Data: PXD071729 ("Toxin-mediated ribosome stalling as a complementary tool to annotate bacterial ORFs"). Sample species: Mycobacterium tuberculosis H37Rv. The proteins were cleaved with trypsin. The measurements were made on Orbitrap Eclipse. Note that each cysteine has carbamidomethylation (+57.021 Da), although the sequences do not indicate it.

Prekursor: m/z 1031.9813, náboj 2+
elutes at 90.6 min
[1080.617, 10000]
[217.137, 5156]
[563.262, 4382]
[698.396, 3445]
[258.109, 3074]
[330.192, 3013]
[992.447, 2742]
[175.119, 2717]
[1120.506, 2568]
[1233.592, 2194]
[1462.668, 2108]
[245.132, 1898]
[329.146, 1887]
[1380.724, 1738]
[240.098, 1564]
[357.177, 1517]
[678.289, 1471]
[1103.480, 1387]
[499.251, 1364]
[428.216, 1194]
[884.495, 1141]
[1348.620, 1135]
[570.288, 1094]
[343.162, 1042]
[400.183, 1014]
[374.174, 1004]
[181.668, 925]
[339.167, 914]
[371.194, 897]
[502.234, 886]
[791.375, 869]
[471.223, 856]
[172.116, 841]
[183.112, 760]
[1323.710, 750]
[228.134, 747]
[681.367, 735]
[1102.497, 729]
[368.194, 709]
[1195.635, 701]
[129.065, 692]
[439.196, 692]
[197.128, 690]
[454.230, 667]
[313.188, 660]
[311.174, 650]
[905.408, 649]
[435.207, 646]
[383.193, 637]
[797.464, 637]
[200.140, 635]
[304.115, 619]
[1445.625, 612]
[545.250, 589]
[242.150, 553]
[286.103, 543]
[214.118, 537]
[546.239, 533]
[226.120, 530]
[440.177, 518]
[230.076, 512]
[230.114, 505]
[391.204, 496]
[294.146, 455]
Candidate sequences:
  MLEQVNDIQSNIDQMER (prob. 99%)
Modified residues: none | Molecular formula: C83H139N25O32S2 | Share of listed intensity explained: 47% | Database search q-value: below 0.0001 | From protein: Siderophore exporter MmpL5 (mmpL5, P9WJV1) | Species: Mycobacterium tuberculosis | Precursor neutral mass: 2061.948 Da
Fragment annotation: y1 175.119, a2 217.137, b2 245.132, internal VND 329.146, internal EQV-H2O 339.167, internal NDI 343.162, internal EQV 357.177, internal LEQ 371.194, b3 374.174, y3 435.207, internal EQVN 471.223, b4 502.234, y4-H2O 545.250, y4-NH3 546.239, y4 563.262, y5 678.289, y6 791.375, y7 905.408, y8 992.447, y9-H2O 1102.497, y9-NH3 1103.480, y9 1120.506, y10 1233.592, y11 1348.620, y12-NH3 1445.625, y12 1462.668